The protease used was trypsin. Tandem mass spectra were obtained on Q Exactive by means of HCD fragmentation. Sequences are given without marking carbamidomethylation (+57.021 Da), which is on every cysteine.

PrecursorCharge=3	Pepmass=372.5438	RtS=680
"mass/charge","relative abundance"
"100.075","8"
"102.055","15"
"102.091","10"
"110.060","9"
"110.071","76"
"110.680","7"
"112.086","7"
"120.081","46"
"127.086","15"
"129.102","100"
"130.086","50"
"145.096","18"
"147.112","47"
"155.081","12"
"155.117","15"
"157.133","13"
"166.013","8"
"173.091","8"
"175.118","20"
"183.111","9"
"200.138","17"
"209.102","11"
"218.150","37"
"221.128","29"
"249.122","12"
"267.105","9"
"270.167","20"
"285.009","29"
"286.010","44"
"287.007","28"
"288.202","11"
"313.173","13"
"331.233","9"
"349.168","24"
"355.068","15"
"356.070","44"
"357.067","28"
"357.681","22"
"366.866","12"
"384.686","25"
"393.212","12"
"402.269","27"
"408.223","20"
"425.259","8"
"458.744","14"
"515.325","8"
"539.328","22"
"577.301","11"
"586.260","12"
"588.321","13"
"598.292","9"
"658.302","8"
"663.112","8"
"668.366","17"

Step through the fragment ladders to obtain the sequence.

The neutral mass of the precursor (m/z 372.5438, 3+) is 1114.610 Da.

y ions in order from the C-terminus, measured from water plus a proton (19.018):
y1 147.112: +128.094 = K
y2 218.150: +71.038 = A
y3 331.233: +113.083 = L/I
y4 402.269: +71.036 = A
y5 539.328: +137.059 = H
y6 668.366: +129.038 = possibly E
From the last y ion to the whole peptide (MH+): 447.25 = a gap (residues unknown)

b ladder, starting at 1.007 for a proton, read from the N-terminus:
b2 200.138: +199.131 = perhaps A + K (order unknown)
b? 577.301: +377.163 = a gap (residues unknown)

Between the cleavages of b 200.138 and y 668.366, by the precursor mass: 248.12 = perhaps F + T (order unknown)

From these steps alone: (199.131 Da)(248.12 Da)(129.038 Da)HALAK. Mass does not tell L from I, so L stands for either.

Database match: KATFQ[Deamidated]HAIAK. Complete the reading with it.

KA accounts for the 199.131 gap (calc. 199.132).
TF accounts for the 248.12 gap (calc. 248.116).
Q[Deamidated] accounts for the 129.038 gap (calc. 129.043).
Peptide mass: 1114.613 Da (calculated).

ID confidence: high
Annotated peaks: {"147.112": "y1", "218.150": "y2", "331.233": "y3", "402.269": "y4", "539.328": "y5", "270.167": "y5^2+", "668.366": "y6", "408.223": "y7^2+", "458.744": "y8^2+", "200.138": "b2", "577.301": "b5", "357.681": "b6^2+", "129.102": "y1-H2O", "130.086": "y1-NH3", "183.111": "b2-NH3", "349.168": "b6-NH3^2+", "384.686": "b7-NH3^2+", "366.866": "p-NH3^3+", "145.096": "internal-AT-CO", "155.081": "internal-AT-H2O", "173.091": "internal-AT", "209.102": "internal-HA", "221.128": "internal-TF-CO", "249.122": "internal-TF", "110.071": "H immonium", "120.081": "F immonium"}